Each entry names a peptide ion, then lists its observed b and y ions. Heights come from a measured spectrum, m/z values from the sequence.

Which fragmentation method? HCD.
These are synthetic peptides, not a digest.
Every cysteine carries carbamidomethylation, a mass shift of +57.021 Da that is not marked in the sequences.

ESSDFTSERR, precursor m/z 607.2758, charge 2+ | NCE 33
175.119 26 y1+
217.082 6 b2+
324.675 2 y5++
331.220 20 y2+
398.209 100 y6++
419.141 4 b4+
455.723 7 y7++
499.239 9 y8++
542.755 40 y9++
547.295 4 y4+
566.209 2 b5+
648.342 5 y5+
795.411 4 y6+
1039.433 11 b9+

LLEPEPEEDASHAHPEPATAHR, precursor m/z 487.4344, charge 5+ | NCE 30
175.119 11 y1+
227.175 52 b2+
242.635 4 y4++
293.487 3 y8+++
312.178 8 y2+
326.680 61 y6++
356.218 21 b3+
383.215 10 y3+
437.550 4 y12+++
439.728 26 y8++
453.271 11 b4+
461.229 5 y13+++
484.263 29 y4+
499.571 10 y14+++
508.257 5 y9++
542.585 6 y15+++
555.300 18 y5+
582.313 16 b5+
585.600 1 y16+++
612.305 14 y11++
617.951 51 y17+++
652.353 100 y6+
655.821 11 y12++
679.366 2 b6+
691.340 13 y13++
748.853 16 y14++
781.395 4 y7+
813.374 15 y15++
877.896 10 y16++
878.448 36 y8+
926.422 6 y17++
1015.507 3 y9+

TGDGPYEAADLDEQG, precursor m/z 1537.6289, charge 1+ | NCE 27
591.241 19 b6+
720.284 44 b7+
747.316 16 y7+
791.321 73 b8+
818.353 32 y8+
862.358 63 b9+
947.395 26 y9+
977.385 100 b10+
1090.469 77 b11+
1205.496 70 b12+
1207.511 19 y11+
1264.533 24 y12+
1334.538 49 b13+
1462.597 40 b14+

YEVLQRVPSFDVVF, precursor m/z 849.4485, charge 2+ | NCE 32
166.086 18 y1+
265.155 42 y2+
293.113 100 b2+
392.182 47 b3+
505.266 9 b4+
633.324 6 b5+
667.841 40 b11++
717.375 14 b12++
789.425 34 b6+
888.494 84 b7+
1065.573 7 y9+
1072.579 9 b9+
1193.631 9 y10+
1306.715 8 y11+
1334.674 90 b11+
1433.742 25 b12+

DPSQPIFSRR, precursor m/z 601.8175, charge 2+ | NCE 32
175.119 4 y1+
388.232 3 y6++
452.262 1 y7++
495.778 2 y8++
544.304 100 y9++
775.457 4 y6+

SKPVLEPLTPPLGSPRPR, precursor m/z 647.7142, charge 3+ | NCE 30
216.134 16 b2+
412.255 2 b4+
440.262 4 y8++
488.788 18 y9++
525.340 2 b5+
539.312 5 y10++
595.854 2 y11++
644.380 100 y12++
654.382 3 b6+
708.909 25 b14++
765.444 44 y14++
814.978 12 y15++
863.504 87 y16++
864.519 41 b8+
879.516 2 y8+
976.569 4 y9+

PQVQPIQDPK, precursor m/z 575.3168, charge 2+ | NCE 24
226.119 50 b2+
244.166 100 y2+
325.187 25 b3+
453.246 30 b4+
526.790 5 y9++
697.388 55 y6+
825.446 20 y7+
906.468 90 b8+
924.515 55 y8+

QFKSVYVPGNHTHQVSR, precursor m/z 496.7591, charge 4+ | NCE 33
175.119 8 y1+
262.151 5 y2+
361.219 7 y3+
364.196 2 y6++
378.192 30 y10+++
404.229 6 b3+
432.725 5 y7++
489.278 11 y4+
489.747 5 y8++
518.258 16 y9++
566.784 100 y10++
590.330 4 b5+
616.318 3 y11++
626.337 18 y5+
629.322 3 b11++
727.385 18 y6+
753.393 13 b6+
864.443 7 y7+
978.486 1 y8+
1035.508 3 y9+

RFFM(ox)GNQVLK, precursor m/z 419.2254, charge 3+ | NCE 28
147.113 40 y1+
244.166 12 y4++
260.197 20 y2+
299.644 8 b4++
304.177 28 b2+
359.265 9 y3+
385.176 7 b6++
403.215 5 y7++
449.205 6 b7++
451.245 100 b3+
487.324 9 y4+
598.281 12 b4+
601.367 15 y5+
655.302 6 b5+
658.388 32 y6+
769.345 4 b6+
805.424 3 y7+
897.404 8 b7+
996.472 2 b8+

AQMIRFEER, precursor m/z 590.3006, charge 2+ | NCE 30
175.119 55 y1+
200.103 45 b2+
304.162 100 y2+
331.143 15 b3+
368.690 1 y5++
425.233 3 y6++
433.204 3 y3+
490.753 5 y7++
554.782 4 y8++
580.273 17 y4+
600.329 8 b5+
747.397 4 b6+
849.458 6 y6+
876.440 79 b7+
980.498 1 y7+
1005.482 35 b8+

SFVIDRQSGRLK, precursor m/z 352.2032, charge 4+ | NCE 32
147.113 23 y1+
235.108 6 b2+
260.197 10 y2+
422.759 27 y7++
480.273 59 y8++
536.815 100 y9++
560.352 6 y5+
586.349 8 y10++
688.410 9 y6+